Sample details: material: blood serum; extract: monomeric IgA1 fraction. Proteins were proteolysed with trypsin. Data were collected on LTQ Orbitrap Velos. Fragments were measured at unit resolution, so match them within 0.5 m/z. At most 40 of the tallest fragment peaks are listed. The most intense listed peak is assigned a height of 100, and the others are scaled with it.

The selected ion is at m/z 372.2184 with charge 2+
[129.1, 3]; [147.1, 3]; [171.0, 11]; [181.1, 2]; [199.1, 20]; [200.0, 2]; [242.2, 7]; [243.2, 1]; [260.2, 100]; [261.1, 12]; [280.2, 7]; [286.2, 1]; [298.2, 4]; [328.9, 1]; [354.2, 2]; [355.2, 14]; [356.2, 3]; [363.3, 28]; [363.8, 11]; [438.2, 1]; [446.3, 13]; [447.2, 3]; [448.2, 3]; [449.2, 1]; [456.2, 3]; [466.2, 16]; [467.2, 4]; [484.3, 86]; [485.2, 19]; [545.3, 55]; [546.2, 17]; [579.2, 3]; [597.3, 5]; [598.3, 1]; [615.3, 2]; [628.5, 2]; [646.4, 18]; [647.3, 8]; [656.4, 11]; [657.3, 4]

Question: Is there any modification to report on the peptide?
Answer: Negative.

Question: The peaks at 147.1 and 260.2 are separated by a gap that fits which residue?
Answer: The match is leucine or isoleucine (L/I): gap 113.1, residue mass 113.1.

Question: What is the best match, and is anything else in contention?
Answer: PTVGELK
Confidence: 99%

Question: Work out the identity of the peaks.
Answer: 147.1 = y1, 260.2 = y2, 446.3 = y4, 545.3 = y5, 646.4 = y6, 199.1 = b2, 298.2 = b3, 355.2 = b4, 484.3 = b5, 597.3 = b6, 129.1 = y1-18, 242.2 = y2-18, 181.1 = b2-18, 280.2 = b3-18, 466.2 = b5-18, 579.2 = b6-18, 171.0 = a2, 456.2 = a5, 363.3 = parent-18^2+, 356.2 = b4 M+1, 447.2 = y4 M+1, 467.2 = b5-18 M+1, 485.2 = b5 M+1, 546.2 = y5 M+1, 598.3 = b6 M+1, 647.3 = y6 M+1

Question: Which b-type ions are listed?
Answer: b2, b3, b4, b5 and b6.

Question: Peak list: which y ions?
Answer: y1, y2, y4, y5 and y6.

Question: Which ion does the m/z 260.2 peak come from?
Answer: m/z 260.2 is assigned as y2, that is, the last 2 residues (LK), charge 1+.

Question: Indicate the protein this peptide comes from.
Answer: Inter-alpha-trypsin inhibitor heavy chain H2 (ITIH2, P19823), residues 424 to 430.